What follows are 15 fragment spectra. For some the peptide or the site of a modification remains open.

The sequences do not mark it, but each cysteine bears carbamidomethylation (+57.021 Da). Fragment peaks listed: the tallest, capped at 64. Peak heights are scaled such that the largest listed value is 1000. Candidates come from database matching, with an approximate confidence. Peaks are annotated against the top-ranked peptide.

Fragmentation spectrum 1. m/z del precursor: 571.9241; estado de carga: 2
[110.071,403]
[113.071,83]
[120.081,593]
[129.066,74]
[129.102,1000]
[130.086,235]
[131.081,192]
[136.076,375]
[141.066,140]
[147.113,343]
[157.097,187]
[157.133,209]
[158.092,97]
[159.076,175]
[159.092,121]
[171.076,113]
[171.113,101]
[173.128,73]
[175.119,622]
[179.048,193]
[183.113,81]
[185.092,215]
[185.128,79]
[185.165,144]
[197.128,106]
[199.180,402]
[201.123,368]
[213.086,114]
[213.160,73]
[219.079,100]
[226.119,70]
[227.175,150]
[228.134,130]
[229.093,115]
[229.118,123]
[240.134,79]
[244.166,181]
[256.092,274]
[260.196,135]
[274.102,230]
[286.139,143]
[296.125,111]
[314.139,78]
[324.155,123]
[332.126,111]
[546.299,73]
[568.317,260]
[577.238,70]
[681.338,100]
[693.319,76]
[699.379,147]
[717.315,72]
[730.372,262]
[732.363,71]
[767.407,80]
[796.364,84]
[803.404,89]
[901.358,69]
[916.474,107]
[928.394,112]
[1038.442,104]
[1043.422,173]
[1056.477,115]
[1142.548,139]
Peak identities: -
Putative IDs: none found

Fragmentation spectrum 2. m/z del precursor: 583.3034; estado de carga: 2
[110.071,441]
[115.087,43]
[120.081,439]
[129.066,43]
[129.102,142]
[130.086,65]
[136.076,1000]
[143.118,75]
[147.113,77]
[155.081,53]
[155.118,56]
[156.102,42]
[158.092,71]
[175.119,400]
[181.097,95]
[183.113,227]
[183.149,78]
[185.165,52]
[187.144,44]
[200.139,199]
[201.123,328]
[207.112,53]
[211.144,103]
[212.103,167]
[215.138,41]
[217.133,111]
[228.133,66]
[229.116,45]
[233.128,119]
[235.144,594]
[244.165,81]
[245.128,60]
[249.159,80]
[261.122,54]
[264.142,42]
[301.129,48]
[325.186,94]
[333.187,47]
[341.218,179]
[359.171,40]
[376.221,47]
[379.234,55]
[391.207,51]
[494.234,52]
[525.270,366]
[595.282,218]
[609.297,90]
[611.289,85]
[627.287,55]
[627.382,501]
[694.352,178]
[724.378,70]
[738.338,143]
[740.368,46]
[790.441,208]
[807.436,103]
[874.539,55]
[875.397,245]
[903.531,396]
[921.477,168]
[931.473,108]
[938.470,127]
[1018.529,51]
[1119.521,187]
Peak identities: imm(F) = 120.081 | y1-NH3 = 158.092 | y1 = 175.119 | a2 = 217.133 | b2 = 245.128 | b3 = 359.171 | y4 = 494.234 | y5 = 595.282 | y6 = 694.352 | y7 = 807.436 | y8 = 921.477 | y9 = 1018.529
Putative IDs:
#1 FPNLVTGFDR: 99%
Matched intensity: 20%
Cleavages seen: 7 of 9
Residues the ladder does not order: G7-D9

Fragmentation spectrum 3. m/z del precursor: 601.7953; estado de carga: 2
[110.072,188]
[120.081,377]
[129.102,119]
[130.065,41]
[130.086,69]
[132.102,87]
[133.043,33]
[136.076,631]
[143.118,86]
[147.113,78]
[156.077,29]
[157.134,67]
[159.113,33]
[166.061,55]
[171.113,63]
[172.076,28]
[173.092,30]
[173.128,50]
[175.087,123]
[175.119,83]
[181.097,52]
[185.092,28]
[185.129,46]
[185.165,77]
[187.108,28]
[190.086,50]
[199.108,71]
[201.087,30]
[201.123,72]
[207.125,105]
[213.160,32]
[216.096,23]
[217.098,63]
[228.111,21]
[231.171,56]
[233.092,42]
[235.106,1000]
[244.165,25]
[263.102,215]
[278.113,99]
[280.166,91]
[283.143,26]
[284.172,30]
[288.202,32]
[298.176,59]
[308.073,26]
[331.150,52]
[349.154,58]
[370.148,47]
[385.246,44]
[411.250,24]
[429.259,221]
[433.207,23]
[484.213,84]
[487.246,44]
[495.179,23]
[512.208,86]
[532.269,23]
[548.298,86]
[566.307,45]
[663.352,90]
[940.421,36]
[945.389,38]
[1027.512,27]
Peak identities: -
Putative IDs: no reliable match

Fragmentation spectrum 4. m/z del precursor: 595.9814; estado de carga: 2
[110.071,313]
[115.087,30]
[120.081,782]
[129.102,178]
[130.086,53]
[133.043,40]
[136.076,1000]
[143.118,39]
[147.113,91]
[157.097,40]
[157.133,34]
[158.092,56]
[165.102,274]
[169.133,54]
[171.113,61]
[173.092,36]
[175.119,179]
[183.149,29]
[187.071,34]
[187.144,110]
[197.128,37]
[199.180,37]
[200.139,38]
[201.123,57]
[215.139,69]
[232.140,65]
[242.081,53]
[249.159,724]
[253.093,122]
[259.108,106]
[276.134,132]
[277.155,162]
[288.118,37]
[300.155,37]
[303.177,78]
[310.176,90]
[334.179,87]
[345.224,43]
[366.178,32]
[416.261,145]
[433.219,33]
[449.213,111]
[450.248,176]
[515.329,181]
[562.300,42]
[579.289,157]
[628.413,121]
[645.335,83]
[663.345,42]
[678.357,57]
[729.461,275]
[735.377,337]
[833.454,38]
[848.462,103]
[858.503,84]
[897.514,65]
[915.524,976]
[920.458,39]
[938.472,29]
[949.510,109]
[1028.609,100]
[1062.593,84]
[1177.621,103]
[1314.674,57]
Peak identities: -
Putative IDs: unidentified

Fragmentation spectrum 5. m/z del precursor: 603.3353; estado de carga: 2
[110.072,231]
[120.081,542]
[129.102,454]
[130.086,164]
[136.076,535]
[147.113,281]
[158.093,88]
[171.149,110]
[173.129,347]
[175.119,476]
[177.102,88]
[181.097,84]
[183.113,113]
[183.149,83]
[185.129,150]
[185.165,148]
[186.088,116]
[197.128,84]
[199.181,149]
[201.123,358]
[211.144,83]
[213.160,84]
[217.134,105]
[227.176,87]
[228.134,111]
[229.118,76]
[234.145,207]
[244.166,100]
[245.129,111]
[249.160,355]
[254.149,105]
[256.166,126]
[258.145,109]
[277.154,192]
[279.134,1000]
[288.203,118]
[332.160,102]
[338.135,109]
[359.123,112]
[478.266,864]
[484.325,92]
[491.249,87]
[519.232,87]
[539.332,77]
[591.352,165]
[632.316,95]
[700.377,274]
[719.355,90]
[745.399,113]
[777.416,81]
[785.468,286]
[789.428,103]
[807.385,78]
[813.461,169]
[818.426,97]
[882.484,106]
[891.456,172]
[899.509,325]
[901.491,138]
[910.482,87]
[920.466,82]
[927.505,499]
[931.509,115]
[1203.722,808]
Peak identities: -
Putative IDs: unassigned

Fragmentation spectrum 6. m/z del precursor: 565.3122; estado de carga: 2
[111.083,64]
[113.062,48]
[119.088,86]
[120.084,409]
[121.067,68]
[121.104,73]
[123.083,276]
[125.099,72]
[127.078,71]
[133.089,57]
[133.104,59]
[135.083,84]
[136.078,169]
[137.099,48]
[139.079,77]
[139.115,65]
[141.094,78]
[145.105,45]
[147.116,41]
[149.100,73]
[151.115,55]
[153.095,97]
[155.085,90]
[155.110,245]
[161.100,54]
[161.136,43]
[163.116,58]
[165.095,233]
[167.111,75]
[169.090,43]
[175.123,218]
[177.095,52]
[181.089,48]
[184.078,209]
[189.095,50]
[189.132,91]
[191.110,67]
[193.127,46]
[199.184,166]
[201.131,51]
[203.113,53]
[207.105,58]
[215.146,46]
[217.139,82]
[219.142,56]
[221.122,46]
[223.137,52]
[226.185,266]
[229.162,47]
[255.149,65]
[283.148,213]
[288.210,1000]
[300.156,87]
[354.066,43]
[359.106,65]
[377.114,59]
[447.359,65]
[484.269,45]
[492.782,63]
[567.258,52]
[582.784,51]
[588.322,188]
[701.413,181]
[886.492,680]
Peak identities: y5 = 588.322 | y6 = 701.413 | y8 = 886.492
Putative IDs:
#1 SRQGLNGNKR: 50%

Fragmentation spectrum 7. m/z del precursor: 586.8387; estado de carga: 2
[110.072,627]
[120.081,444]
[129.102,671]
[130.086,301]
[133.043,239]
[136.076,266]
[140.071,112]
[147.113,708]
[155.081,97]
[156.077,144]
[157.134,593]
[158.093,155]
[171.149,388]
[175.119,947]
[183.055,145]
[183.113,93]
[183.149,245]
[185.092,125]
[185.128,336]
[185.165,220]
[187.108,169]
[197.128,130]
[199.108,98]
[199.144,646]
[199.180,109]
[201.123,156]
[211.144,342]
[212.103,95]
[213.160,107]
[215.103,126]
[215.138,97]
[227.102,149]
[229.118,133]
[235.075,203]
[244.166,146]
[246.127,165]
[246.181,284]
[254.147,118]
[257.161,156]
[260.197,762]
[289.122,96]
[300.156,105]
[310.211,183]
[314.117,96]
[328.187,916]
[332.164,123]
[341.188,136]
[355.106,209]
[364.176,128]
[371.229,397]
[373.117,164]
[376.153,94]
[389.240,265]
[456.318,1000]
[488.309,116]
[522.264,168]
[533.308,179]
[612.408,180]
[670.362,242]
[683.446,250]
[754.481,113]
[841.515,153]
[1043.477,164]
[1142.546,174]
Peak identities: y1-H2O = 129.102 | y1-NH3 = 130.086 | y1 = 147.113 | a2 = 157.134 | b2 = 185.128 | y2 = 246.181 | int(VPI) = 310.211 | b3 = 332.164 | y4 = 456.318 | y6 = 612.408 | y7 = 683.446 | y8 = 754.481 | y9 = 841.515
Putative IDs:
#1 AIM(+15.99)SAAGVPIVK: 99%
Matched intensity: 29%
Cleavages seen: 8 of 11
Residues the ladder does not order: A1-I2, G7-V8, P9-I10

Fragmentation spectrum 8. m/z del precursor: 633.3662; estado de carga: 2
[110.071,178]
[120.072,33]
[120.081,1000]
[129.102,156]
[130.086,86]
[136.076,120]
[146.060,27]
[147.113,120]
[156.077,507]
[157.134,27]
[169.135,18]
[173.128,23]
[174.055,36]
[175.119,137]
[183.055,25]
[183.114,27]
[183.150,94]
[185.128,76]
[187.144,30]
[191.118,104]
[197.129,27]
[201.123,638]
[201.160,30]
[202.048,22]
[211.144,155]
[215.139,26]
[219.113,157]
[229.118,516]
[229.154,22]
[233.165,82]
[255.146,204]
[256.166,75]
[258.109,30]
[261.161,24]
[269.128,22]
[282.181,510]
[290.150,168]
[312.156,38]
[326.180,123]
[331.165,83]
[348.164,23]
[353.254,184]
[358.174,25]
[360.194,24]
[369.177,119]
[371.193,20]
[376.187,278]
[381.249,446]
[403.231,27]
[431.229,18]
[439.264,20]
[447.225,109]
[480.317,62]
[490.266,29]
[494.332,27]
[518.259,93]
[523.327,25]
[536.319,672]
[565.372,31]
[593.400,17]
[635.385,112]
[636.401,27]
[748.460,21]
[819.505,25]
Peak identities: -
Putative IDs: unknown

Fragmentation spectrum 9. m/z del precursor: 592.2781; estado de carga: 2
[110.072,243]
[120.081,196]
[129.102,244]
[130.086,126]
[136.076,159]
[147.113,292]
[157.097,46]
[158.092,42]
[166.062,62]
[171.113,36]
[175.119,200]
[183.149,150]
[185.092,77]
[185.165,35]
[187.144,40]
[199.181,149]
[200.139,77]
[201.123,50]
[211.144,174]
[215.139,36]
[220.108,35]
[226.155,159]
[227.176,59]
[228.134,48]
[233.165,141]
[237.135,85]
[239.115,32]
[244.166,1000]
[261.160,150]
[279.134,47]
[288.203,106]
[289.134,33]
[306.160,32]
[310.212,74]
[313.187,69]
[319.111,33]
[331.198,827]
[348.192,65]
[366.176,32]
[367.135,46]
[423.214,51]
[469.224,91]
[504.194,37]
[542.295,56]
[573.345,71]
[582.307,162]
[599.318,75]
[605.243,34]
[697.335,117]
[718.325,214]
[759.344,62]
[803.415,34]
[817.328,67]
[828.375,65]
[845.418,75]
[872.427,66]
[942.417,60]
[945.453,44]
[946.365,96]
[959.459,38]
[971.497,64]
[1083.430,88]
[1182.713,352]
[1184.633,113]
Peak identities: -
Putative IDs: unassigned

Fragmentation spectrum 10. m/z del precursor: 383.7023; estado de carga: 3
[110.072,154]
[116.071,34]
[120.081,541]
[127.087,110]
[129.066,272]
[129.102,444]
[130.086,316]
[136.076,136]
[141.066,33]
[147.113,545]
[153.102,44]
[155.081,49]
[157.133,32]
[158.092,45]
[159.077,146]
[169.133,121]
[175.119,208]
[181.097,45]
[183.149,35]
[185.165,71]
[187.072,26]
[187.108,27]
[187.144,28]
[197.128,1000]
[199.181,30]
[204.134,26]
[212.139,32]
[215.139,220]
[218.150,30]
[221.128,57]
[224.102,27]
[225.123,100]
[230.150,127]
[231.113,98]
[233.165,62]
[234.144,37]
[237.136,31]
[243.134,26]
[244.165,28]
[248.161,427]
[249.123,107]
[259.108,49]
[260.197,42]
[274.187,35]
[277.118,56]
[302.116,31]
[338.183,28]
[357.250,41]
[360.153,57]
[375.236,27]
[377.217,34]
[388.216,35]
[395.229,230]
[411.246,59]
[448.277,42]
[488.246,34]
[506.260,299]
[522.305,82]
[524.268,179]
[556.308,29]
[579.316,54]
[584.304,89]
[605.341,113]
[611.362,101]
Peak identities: -
Putative IDs: unassigned

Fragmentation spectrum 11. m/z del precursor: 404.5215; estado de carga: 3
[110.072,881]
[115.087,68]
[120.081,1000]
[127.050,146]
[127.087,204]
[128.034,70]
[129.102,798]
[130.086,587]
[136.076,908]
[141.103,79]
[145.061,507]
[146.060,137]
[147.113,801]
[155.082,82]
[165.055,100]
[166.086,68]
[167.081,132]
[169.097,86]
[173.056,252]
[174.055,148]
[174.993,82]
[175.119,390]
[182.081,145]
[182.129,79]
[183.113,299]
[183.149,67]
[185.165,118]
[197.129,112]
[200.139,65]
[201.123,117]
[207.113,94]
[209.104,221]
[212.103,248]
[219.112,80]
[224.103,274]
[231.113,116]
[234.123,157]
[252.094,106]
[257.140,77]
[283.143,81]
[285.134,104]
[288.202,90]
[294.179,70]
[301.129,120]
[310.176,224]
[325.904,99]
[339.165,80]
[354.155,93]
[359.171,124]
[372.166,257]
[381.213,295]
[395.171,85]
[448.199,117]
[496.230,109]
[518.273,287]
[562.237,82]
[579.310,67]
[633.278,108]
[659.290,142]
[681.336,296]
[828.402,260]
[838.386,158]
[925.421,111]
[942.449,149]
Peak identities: -
Putative IDs: unassigned

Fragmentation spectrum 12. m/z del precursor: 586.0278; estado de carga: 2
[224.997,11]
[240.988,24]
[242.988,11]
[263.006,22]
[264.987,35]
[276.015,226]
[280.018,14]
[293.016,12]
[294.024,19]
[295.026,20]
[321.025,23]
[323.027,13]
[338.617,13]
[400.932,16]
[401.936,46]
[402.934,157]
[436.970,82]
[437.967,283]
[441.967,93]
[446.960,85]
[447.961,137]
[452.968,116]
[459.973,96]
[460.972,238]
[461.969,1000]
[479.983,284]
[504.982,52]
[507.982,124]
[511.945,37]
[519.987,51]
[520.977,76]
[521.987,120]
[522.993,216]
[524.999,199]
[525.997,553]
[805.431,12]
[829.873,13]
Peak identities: -
Putative IDs: unidentified

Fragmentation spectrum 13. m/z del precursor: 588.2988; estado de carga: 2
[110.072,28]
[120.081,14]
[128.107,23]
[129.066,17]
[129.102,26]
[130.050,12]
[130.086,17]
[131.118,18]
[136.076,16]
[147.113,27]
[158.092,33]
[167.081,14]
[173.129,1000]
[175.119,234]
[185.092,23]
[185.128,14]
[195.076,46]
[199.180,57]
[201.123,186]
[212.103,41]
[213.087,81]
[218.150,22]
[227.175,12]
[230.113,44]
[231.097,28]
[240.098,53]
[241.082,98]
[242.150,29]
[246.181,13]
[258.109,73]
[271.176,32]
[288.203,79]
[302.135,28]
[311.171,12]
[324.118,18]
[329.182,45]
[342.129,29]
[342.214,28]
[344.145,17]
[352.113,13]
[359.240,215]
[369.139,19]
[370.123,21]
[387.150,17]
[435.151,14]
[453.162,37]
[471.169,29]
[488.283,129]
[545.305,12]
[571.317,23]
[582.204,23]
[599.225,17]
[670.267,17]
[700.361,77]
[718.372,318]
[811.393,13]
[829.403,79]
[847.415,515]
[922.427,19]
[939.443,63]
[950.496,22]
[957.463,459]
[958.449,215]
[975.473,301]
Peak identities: y1-NH3 = 158.092 | a2 = 173.129 | y1 = 175.119 | int(AL) = 185.128 | b2 = 201.123 | int(ET-H2O) = 213.087 | int(QE-CO) = 230.113 | int(ET) = 231.097 | int(QE-H2O) = 240.098 | int(LQ) = 242.150 | int(QE) = 258.109 | y2-NH3 = 271.176 | y2 = 288.203 | int(TEA) = 302.135 | b3-H2O = 311.171 | b3 = 329.182 | y3-NH3 = 342.214 | y3 = 359.240 | int(QEE-H2O) = 369.139 | int(QEE) = 387.150 | y4 = 488.283 | y5-H2O = 571.317 | y6-H2O = 700.361 | y6 = 718.372 | y7-H2O = 829.403 | y7 = 847.415 | y8-H2O = 957.463 | y8-NH3 = 958.449 | y8 = 975.473
Putative IDs:
#1 SLQEETEALR: 99%
Matched intensity: 83%
Cleavages seen: 7 of 9
Protein match: Protein claret segregational (LOC118267109, A0A2H1WLZ7)
Location: 222-231
Residues the ladder does not order: S1-L2, E5-T6

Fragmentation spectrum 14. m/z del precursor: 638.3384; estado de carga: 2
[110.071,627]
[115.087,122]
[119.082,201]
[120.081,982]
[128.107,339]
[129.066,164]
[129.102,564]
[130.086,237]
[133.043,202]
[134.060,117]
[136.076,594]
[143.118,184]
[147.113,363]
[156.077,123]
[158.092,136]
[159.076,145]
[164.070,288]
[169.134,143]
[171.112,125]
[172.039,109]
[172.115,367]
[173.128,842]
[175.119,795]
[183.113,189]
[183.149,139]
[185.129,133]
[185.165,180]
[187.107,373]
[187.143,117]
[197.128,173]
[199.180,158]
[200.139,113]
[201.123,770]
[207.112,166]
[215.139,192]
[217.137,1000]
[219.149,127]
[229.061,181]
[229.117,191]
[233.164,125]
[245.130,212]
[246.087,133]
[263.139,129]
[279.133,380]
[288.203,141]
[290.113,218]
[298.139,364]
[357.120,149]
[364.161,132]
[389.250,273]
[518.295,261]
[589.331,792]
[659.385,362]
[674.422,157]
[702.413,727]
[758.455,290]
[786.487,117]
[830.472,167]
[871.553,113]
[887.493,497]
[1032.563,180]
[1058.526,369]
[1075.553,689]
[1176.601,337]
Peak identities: -
Putative IDs: not identified

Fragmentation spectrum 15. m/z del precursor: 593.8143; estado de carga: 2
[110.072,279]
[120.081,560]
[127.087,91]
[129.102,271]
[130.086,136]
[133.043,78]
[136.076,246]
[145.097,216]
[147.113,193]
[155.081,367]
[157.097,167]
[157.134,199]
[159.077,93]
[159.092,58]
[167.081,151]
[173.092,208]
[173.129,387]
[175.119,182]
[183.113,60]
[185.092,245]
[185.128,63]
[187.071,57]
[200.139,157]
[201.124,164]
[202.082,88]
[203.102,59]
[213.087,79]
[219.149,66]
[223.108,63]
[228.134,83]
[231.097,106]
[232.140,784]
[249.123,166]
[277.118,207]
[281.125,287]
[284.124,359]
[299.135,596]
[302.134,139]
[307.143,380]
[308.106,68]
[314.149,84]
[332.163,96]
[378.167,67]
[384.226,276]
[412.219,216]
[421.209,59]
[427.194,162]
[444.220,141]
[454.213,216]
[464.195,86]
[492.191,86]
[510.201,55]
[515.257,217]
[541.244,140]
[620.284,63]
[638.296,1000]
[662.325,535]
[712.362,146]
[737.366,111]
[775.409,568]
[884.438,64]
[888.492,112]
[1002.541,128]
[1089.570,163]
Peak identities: imm(F) = 120.081 | a2 = 157.097 | b2-H2O = 167.081 | y1 = 175.119 | b2 = 185.092 | int(NI-CO) = 200.139 | int(SN) = 202.082 | int(PD) = 213.087 | int(NI) = 228.134 | y2 = 232.140 | b3-H2O = 281.125 | int(APD) = 284.124 | b3 = 299.135 | a4 = 384.226 | b4 = 412.219 | y4-NH3 = 427.194 | y4 = 444.220 | y5 = 515.257 | y6 = 662.325 | y7 = 775.409 | y8 = 888.492 | y9 = 1002.541 | y10 = 1089.570
Putative IDs:
#1 PSNILFAPDGR: 90%
Matched intensity: 48%
Cleavages seen: 9 of 10
Residues the ladder does not order: P8-D9

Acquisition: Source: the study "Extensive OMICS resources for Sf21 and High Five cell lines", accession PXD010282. Species in the dataset: Spodoptera frugiperda and Trichoplusia ni. The digest was prepared with trypsin. Charge deconvolution was applied to those fragments whose charge was readable.